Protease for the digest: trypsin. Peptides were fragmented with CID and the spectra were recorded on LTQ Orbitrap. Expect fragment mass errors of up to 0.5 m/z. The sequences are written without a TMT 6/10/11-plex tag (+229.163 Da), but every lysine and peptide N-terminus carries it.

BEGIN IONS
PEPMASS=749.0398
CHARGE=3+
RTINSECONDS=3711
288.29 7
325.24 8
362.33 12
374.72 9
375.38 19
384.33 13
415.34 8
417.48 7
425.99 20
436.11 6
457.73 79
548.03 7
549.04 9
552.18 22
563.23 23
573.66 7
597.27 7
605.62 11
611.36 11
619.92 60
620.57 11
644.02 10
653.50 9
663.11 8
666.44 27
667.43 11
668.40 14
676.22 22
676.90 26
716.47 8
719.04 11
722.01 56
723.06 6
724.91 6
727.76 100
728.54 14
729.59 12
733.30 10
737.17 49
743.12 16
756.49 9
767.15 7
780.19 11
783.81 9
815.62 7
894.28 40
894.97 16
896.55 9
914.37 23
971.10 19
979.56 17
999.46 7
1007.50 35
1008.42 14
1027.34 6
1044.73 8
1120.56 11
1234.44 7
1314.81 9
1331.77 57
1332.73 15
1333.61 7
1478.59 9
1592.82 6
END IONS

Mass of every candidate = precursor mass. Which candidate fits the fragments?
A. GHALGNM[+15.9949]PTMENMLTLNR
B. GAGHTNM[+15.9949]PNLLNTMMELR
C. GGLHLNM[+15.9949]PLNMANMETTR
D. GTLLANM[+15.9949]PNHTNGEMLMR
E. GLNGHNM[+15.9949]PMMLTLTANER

Select B (GAGHTNM[+15.9949]PNLLNTMMELR). b and y ions that find a matching peak: 4 for A, 25 for B, 3 for C, 4 for D and 3 for E.

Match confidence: secure
Fragment matches:
457.73	b7++
619.92	b10++
1331.77	y11
894.28	y7
1007.50	y8
666.44	y11++
563.23	b9++
914.37	b7
552.18	b4
676.22	b11++
979.56	b16++
743.12	precursor-H2O+++
1332.73	y11 M+1
1008.42	y8 M+1
384.33	b6++
780.19	y6
1120.56	y9
733.30	b12++
1478.59	y12
783.81	b13++
415.34	b3
288.29	y2
1234.44	y10
548.03	y4
767.15	b6
1592.82	y13